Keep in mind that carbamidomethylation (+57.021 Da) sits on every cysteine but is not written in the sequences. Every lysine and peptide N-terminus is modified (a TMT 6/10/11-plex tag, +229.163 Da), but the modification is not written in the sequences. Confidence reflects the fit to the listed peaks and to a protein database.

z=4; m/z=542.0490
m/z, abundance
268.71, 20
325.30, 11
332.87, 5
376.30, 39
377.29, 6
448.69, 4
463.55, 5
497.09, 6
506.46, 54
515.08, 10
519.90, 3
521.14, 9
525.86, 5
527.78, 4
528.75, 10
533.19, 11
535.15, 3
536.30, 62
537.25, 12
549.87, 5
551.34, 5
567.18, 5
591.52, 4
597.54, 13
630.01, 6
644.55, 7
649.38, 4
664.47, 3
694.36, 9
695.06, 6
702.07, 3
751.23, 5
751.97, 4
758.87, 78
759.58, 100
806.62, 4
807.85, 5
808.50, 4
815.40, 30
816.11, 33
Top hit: HAIIVDGHSVEELCK (prob. 0.99)
Modifications: only the fixed ones | Chemical formula: C89[13C]8H159N23[15N]2O28S | Mass error: -2.2 ppm | Share of listed intensity explained: 62% | Bonds covered: 9 of 14 | Protein: Transketolase (Tkt, P50137) | Cleavage: one end was not made by the enzyme | Order not fixed by the main ion series: H1-I3, G7-V10
Ions assigned: b12^2 at 758.87; y2 at 536.30; b12^3 at 506.46; y1 at 376.30; b13^2 at 815.40; y2^2 at 268.71; b14^3 at 597.54; y2 iso1 at 537.25; y3^2 at 325.30; y12-H2O^3 or b3-H2O at 533.19; b11^2 at 694.36; y9^2 at 644.55; b10^2 at 630.01; y1 iso1 at 377.29; b4^2 at 332.87; y12^2 at 807.85; b3 at 551.34; y3 at 649.38; b4 at 664.47; y10^2 at 702.07

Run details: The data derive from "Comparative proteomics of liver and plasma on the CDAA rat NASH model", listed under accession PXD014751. The biological material was derived from Rattus norvegicus. Experimental condition: strain: Han Wistar (RjHan:WI); time: 12 weeks on diet; diet: CDAA and CSAA animals mixed in one TMT plex. Digest: trypsin. Fragmentation: CID; instrument: Orbitrap Fusion Lumos. Fragment tolerance: 0.5 m/z.